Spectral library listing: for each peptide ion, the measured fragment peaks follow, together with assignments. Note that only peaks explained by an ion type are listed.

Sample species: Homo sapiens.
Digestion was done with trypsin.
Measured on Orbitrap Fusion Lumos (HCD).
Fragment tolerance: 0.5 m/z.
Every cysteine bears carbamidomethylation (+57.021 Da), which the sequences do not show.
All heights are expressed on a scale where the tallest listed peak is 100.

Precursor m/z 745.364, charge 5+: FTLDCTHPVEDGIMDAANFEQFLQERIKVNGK
x = 186.03 abundance = 55 assignment = y2-18
x = 204.14 abundance = 37 assignment = y2
x = 221.08 abundance = 97 assignment = a2
x = 231.10 abundance = 46 assignment = b2-18
x = 249.05 abundance = 86 assignment = b2
x = 318.06 abundance = 100 assignment = y3
x = 400.20 abundance = 25 assignment = y4-17
x = 417.19 abundance = 79 assignment = y4
x = 686.92 abundance = 70 assignment = b12^2+
x = 743.25 abundance = 28 assignment = b13^2+
x = 794.88 abundance = 80 assignment = y13^2+
x = 814.47 abundance = 30 assignment = y7
x = 868.52 abundance = 60 assignment = y14^2+
x = 875.28 abundance = 38 assignment = b7
x = 925.45 abundance = 32 assignment = y15^2+ or y8-18
x = 943.56 abundance = 49 assignment = y8
x = 961.46 abundance = 53 assignment = y16^2+
x = 1054.04 abundance = 41 assignment = y18^2+
x = 1071.57 abundance = 62 assignment = y9
x = 1072.75 abundance = 29 assignment = y9 isotope
x = 1120.07 abundance = 27 assignment = y19^2+
x = 1331.80 abundance = 28 assignment = y11
x = 1372.60 abundance = 90 assignment = b12
x = 1373.53 abundance = 92 assignment = b12 isotope
Certainty: 99%

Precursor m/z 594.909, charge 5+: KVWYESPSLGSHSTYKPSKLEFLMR
x = 156.99 abundance = 81 assignment = y1-18
x = 159.00 abundance = 36 assignment = W immonium
x = 175.06 abundance = 57 assignment = y1
x = 419.31 abundance = 30 assignment = y3
x = 457.82 abundance = 78 assignment = b12^3+
x = 566.18 abundance = 39 assignment = y4
x = 577.15 abundance = 59 assignment = b4
x = 627.92 abundance = 94 assignment = y16^3+
x = 695.33 abundance = 100 assignment = y5
x = 706.32 abundance = 36 assignment = b5
x = 776.33 abundance = 48 assignment = b6-17
x = 800.32 abundance = 27 assignment = y13^2+
x = 808.30 abundance = 60 assignment = y6
x = 1120.64 abundance = 69 assignment = y9
x = 1121.66 abundance = 54 assignment = y9 isotope
Certainty: 99%

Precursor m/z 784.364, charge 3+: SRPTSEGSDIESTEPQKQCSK
x = 226.08 abundance = 12 assignment = b2-18
x = 234.10 abundance = 5 assignment = y2
x = 244.04 abundance = 11 assignment = b2
x = 329.62 abundance = 5 assignment = b6^2+
x = 376.13 abundance = 4 assignment = y3-18
x = 394.12 abundance = 14 assignment = y3
x = 401.69 abundance = 6 assignment = b8^2+
x = 438.16 abundance = 27 assignment = y7^2+
x = 459.12 abundance = 8 assignment = b9^2+
x = 504.27 abundance = 5 assignment = y4-18
x = 505.13 abundance = 8 assignment = y4-17
x = 515.69 abundance = 5 assignment = b10^2+
x = 522.11 abundance = 13 assignment = y4
x = 529.27 abundance = 6 assignment = b5
x = 553.22 abundance = 4 assignment = y9^2+
x = 580.22 abundance = 4 assignment = b11^2+
x = 596.67 abundance = 9 assignment = y10^2+
x = 650.41 abundance = 5 assignment = y5
x = 658.20 abundance = 17 assignment = b6
x = 698.30 abundance = 4 assignment = b7-17
x = 858.43 abundance = 7 assignment = y7-17
x = 875.47 abundance = 73 assignment = y7
x = 876.49 abundance = 40 assignment = y7 isotope
x = 899.43 abundance = 5 assignment = b9-18
x = 917.39 abundance = 100 assignment = b9
x = 979.49 abundance = 5 assignment = b18^2+
x = 986.48 abundance = 7 assignment = y8-18
x = 1030.48 abundance = 24 assignment = b10
x = 1031.56 abundance = 12 assignment = b10 isotope
x = 1105.41 abundance = 7 assignment = y9
x = 1106.51 abundance = 4 assignment = y9 isotope
x = 1159.48 abundance = 18 assignment = b11
x = 1160.58 abundance = 11 assignment = b11 isotope
x = 1192.53 abundance = 13 assignment = y10
x = 1228.49 abundance = 7 assignment = b12-18
x = 1229.66 abundance = 4 assignment = b12-18 isotope
x = 1246.56 abundance = 5 assignment = b12
x = 1304.57 abundance = 4 assignment = y11-17
x = 1321.70 abundance = 6 assignment = y11
x = 1448.64 abundance = 11 assignment = a14
x = 1476.66 abundance = 10 assignment = b14
Certainty: 99%

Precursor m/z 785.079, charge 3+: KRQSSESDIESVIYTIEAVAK
x = 201.12 abundance = 25 assignment = y2-17
x = 285.28 abundance = 56 assignment = b2
x = 388.32 abundance = 37 assignment = y4
x = 459.73 abundance = 82 assignment = b8^2+
x = 499.27 abundance = 20 assignment = y5-18
x = 570.28 abundance = 25 assignment = b5-17
x = 575.57 abundance = 52 assignment = b15^3+
x = 624.21 abundance = 75 assignment = b11^2+
x = 716.21 abundance = 23 assignment = b6
x = 731.44 abundance = 67 assignment = y7
x = 884.32 abundance = 22 assignment = y16^2+
x = 894.47 abundance = 72 assignment = y8
x = 895.34 abundance = 50 assignment = y8 isotope
x = 918.34 abundance = 100 assignment = b8
x = 1007.54 abundance = 37 assignment = y9
x = 1106.60 abundance = 27 assignment = y10
x = 1346.78 abundance = 41 assignment = b12
Certainty: 99%

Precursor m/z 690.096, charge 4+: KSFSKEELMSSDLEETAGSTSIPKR
x = 175.08 abundance = 42 assignment = y1
x = 216.11 abundance = 12 assignment = b2
x = 303.18 abundance = 11 assignment = y2
x = 400.24 abundance = 88 assignment = y3
x = 401.21 abundance = 16 assignment = y3 isotope
x = 513.31 abundance = 15 assignment = y4
x = 600.36 abundance = 26 assignment = y5
x = 685.22 abundance = 37 assignment = b12^2+
x = 701.35 abundance = 28 assignment = y6
x = 702.48 abundance = 17 assignment = y6 isotope
x = 788.39 abundance = 41 assignment = y7
x = 806.84 abundance = 28 assignment = b14^2+
x = 827.48 abundance = 13 assignment = y8-18
x = 836.37 abundance = 19 assignment = b7
x = 845.47 abundance = 100 assignment = y8
x = 916.55 abundance = 67 assignment = y9
x = 917.48 abundance = 51 assignment = y9 isotope
x = 949.42 abundance = 16 assignment = b8
x = 1017.58 abundance = 45 assignment = y10
x = 1018.62 abundance = 29 assignment = y10 isotope
x = 1146.72 abundance = 11 assignment = y11
x = 1275.69 abundance = 20 assignment = y12
x = 1369.61 abundance = 25 assignment = b12
Certainty: 99%